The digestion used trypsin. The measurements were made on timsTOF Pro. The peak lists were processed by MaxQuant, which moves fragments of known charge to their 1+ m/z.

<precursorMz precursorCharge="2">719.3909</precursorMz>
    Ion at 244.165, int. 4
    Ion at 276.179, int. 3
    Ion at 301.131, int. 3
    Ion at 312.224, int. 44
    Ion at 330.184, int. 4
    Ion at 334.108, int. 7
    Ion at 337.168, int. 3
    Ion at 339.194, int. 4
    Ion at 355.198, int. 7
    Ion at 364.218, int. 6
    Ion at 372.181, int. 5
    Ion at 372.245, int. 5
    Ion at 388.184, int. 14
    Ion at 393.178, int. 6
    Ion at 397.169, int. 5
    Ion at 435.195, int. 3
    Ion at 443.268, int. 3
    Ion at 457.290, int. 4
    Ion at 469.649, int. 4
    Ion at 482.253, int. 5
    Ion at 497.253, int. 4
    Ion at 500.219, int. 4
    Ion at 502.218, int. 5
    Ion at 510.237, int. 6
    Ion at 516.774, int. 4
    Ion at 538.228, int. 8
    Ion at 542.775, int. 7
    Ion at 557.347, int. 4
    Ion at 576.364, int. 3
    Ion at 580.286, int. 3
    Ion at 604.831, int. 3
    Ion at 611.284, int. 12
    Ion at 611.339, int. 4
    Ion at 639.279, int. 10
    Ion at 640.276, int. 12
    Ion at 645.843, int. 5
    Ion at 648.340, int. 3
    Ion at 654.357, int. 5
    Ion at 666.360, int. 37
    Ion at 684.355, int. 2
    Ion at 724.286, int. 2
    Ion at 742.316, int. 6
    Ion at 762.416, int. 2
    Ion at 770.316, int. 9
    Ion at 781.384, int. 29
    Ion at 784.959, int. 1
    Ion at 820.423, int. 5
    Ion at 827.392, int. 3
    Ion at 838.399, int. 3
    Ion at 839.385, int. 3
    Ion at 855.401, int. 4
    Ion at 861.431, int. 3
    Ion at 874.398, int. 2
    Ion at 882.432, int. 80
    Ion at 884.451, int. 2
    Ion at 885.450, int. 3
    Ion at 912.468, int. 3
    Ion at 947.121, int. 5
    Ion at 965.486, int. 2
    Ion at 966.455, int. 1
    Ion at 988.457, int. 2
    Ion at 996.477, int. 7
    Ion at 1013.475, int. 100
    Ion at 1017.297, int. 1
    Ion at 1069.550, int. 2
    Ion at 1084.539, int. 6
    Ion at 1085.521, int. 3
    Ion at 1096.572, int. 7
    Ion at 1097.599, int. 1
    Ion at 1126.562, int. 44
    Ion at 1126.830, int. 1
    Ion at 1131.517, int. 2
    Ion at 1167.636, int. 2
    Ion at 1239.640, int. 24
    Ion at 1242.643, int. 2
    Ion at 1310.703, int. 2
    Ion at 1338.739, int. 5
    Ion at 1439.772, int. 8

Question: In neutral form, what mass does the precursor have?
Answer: Multiplying (m/z − 1.00728) by 2 gives a neutral mass of 1436.767 Da.

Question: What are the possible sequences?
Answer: VVLLMTDGIDHPK [0.99]

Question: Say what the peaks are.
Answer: y2 244.165, b3 312.224, y6-H2O 648.340, y6 666.360, y7 781.384, y8 882.432, y9 1013.475, y10 1126.562, y11 1239.640

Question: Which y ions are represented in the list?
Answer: y2, y6, y7, y8, y9, y10 and y11.

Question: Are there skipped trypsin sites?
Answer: Missed cleavages: none.

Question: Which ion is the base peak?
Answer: Identity of m/z 1013.475: y9 - the last 9 residues (MTDGIDHPK), charge 1+.